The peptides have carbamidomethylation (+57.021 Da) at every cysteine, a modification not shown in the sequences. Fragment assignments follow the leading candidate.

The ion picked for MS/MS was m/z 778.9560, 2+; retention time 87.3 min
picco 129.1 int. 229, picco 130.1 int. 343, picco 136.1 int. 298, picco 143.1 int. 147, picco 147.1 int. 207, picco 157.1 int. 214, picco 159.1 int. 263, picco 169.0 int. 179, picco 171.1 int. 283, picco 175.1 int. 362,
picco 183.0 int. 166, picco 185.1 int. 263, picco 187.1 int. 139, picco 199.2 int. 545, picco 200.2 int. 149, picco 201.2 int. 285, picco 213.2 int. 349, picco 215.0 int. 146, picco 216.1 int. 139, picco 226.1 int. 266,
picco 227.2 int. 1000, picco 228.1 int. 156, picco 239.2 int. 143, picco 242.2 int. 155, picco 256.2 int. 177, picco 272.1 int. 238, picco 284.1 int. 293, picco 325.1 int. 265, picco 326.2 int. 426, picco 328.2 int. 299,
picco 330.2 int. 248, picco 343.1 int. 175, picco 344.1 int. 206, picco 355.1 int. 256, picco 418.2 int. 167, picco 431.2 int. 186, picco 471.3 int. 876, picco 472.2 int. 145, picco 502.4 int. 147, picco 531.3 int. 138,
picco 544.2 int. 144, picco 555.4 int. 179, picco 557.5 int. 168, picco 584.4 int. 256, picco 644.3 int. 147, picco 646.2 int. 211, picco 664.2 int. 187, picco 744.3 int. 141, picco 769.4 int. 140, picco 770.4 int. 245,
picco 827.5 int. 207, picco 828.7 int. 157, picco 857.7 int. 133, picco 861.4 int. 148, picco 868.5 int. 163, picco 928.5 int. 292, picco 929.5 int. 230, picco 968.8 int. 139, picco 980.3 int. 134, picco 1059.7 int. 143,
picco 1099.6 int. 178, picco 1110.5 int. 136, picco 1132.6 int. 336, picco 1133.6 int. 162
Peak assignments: y1 +K = 147.1, y4 +PQV = 471.3, y5 +I = 584.4, y8 +GGE = 827.5, y9 +T = 928.5, y11 +GF = 1132.6, b2 +LL = 227.2, b3 +V = 326.2, y1-H2O = 129.1, y1-NH3 = 130.1, b8-H2O = 769.4, a2 = 199.2, y4 isotope = 472.2, y11 isotope = 1133.6
Peptide: LLVVGFTGGEIPQVK
Assignment confidence: near certain
Modified residues: none
Monoisotopic mass: 1555.8974 Da
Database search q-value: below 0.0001
Protein match: NADPH quinone oxidoreductase FadB4 (fadB4, I7FI49)
Species: Mycolicibacterium smegmatis
Neutral mass: 1555.897 Da
Residues whose order the peaks leave open: G5-F6, G8-E10, P12-V14

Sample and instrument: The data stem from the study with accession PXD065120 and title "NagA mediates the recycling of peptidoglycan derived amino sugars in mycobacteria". Biological source: Mycolicibacterium smegmatis. Digestion was done with trypsin. Note that the instrument was Orbitrap Fusion. Fragment tolerance: 0.5 m/z.